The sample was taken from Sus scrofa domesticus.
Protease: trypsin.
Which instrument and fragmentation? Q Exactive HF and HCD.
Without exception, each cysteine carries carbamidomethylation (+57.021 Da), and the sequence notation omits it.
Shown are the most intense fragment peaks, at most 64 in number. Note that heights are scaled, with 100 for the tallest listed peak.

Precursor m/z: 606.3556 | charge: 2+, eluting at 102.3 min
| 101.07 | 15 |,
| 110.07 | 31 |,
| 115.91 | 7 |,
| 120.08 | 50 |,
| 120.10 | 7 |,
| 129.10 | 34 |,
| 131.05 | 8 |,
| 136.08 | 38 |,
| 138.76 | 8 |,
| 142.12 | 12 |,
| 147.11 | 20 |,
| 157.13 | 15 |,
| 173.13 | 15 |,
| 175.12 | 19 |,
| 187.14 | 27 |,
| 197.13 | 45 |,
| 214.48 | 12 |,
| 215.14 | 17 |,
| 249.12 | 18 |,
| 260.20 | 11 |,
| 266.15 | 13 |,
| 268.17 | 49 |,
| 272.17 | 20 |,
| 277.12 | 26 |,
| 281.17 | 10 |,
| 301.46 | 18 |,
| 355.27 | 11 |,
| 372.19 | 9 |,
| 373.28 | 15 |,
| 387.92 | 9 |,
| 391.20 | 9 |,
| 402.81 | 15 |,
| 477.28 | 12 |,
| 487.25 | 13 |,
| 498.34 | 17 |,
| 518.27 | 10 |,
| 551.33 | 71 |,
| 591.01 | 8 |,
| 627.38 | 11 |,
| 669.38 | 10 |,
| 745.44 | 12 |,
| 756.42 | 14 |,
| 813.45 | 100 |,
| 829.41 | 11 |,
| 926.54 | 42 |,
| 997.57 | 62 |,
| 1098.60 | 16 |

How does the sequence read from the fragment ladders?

With a charge of 2+, the precursor at m/z 606.3556 amounts to 1210.697 Da as a neutral molecule.

y fragments, read from the C-terminus, starting with one water and one proton (19.018):
y1 175.12: +156.10 = R
y2 272.17: +97.05 = P
y4 498.34: +226.17 = tentatively L/I + L/I
y5 627.38: +129.04 = E
y6 756.42: +129.04 = E
y7 813.45: +57.03 = G
y8 926.54: +113.09 = L/I
y9 997.57: +71.03 = A
y10 1098.60: +101.03 = T
The gap from the last y ion to the whole peptide (MH+) is 113.10, which corresponds to L/I

That gives LTALGEE[gap 226.17]PR; these steps do not settle the rest. L stands for leucine or isoleucine, which have the same mass.

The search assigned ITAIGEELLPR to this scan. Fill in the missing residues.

226.17 Da is LL, whose residues add up to 226.168.
Total: 1210.692 Da calculated, 1210.697 Da from the precursor.

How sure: 0.99
Fragment ions: 175.12: y1; 187.14: a2; 197.13: b2-H2O; 215.14: b2; 268.17: b3-H2O; 272.17: y2; 498.34: y4; 627.38: y5; 756.42: y6; 813.45: y7; 926.54: y8; 997.57: y9; 1098.60: y10